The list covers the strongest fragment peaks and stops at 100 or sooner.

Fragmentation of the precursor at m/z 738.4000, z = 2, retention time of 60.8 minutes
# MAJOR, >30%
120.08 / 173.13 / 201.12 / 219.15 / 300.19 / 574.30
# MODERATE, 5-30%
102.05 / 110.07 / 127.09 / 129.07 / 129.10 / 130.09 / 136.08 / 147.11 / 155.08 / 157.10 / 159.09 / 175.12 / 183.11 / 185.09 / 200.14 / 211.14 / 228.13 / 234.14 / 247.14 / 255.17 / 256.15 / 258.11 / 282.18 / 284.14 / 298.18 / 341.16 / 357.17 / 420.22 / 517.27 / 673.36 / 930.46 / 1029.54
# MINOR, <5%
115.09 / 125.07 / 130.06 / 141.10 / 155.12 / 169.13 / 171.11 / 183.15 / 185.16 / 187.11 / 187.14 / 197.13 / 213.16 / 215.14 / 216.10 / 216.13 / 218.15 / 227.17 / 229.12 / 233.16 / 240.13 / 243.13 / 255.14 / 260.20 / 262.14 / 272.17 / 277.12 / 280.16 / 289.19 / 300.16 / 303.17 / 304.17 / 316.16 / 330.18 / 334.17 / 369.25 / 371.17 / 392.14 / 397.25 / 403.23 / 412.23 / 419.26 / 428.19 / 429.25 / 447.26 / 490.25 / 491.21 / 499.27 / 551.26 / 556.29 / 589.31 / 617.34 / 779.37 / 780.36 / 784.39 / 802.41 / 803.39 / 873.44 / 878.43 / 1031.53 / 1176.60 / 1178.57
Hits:
- SLVFVGAEVGPWSK	99%
Modified residues: none | Molecular formula: C70H106N16O19 | Mass error: +2.3 ppm | Explained intensity: 75% | Neutral mass: 1474.785 Da | Residues the ladder does not order: S1-L2
Annotation: 102.05 [E immonium]; 120.08 [F immonium]; 127.09 [internal GP-CO]; 129.07 [internal GA]; 129.10 [y1-H2O]; 130.09 [y1-NH3]; 147.11 [y1]; 155.08 [internal GP]; 157.10 [internal VG]; 159.09 [W immonium]; 173.13 [a2]; 183.11 [b2-H2O]; 185.16 [internal LV-CO]; 201.12 [b2]; 213.16 [internal LV]; 216.13 [y2-H2O]; 219.15 [internal VF-CO]; 228.13 [internal VGA]; 229.12 [internal EV]; 234.14 [y2]; 247.14 [internal VF]; 256.15 [internal PW-CO]; 258.11 [internal GAE]; 282.18 [b3-H2O]; 284.14 [internal PW]; 300.16 [internal AEV]; 300.19 [b3]; 304.17 [internal FVG]; 341.16 [internal GPW]; 357.17 [internal VGAE]; 371.17 [internal PWS]; 403.23 [internal VFVG]; 419.26 [a4]; 420.22 [y3]; 428.19 [internal GPWS]; 429.25 [b4-H2O]; 447.26 [b4]; 499.27 [y4-H2O]; 517.27 [y4]; 556.29 [y5-H2O]; 574.30 [y5]; 673.36 [y6]; 802.41 [y7]; 873.44 [y8]; 930.46 [y9]; 1176.60 [y11]

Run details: Proteolysis: trypsin. Fragmentation = HCD.